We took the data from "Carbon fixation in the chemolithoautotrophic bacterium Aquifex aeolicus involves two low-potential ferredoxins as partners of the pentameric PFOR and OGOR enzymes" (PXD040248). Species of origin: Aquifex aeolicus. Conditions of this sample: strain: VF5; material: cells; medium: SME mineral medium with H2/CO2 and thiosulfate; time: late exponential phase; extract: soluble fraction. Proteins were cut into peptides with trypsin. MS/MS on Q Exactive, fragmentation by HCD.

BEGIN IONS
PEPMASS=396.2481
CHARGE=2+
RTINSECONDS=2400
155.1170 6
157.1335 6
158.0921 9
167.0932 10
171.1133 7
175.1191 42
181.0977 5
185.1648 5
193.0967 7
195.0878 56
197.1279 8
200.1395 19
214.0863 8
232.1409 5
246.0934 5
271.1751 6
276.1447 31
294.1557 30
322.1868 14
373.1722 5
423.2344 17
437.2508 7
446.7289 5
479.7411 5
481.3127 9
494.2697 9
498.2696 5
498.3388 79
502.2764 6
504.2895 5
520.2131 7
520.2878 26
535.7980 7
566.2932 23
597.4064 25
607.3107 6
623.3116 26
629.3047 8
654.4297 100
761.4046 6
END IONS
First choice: HGVPLLR
Certainty: secure, 99%
Mods: none; Molecular formula: C36H62N12O8; Calculated monoisotopic mass: 790.4814 Da; Precursor error: +0.4 ppm; Bonds covered: 5 of 6; Protein match: Large ribosomal subunit protein uL3 (rplC, O66431); Neutral mass: 790.482 Da; Residues whose order the peaks leave open: P4-L5
Matched peaks: 654.4297 = y6 | 498.3388 = y4 | 195.0878 = b2 | 175.1191 = y1 | 276.1447 = b3-H2O | 294.1557 = b3 | 597.4064 = y5 | 167.0932 = a2 | 158.0921 = y1-NH3 | 481.3127 = y4-NH3 | 197.1279 = internal VP | 271.1751 = y2-NH3 | 504.2895 = b5